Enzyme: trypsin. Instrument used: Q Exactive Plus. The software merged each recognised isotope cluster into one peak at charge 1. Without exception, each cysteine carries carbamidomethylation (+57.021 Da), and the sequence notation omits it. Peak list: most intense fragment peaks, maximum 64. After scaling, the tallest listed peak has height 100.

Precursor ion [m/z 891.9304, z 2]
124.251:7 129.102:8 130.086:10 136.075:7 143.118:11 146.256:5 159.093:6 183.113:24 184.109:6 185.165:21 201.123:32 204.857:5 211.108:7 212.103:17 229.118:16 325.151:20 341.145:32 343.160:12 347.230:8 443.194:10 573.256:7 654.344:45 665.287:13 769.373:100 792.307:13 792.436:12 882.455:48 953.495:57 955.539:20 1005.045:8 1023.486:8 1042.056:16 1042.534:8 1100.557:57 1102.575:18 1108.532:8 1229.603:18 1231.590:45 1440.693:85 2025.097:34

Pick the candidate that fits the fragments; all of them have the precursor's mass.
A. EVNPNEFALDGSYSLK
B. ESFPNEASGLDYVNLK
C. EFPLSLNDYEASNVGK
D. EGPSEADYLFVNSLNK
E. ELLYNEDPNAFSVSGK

A: EVNPNEFALDGSYSLK.

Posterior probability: 99%
Ions assigned: 129.102 [y1-H2O] | 130.086 [y1-NH3] | 136.075 [immonium Y] | 184.109 [internal NP-CO] | 201.123 [a2] | 211.108 [b2-H2O] | 212.103 [internal NP] | 229.118 [b2] | 325.151 [b3-H2O] | 341.145 [internal PNE] | 343.160 [b3] | 347.230 [y3] | 654.344 [y6] | 665.287 [b6-H2O] | 769.373 [y7] | 882.455 [y8] | 953.495 [y9] | 1100.557 [y10] | 1229.603 [y11] | 1440.693 [y13]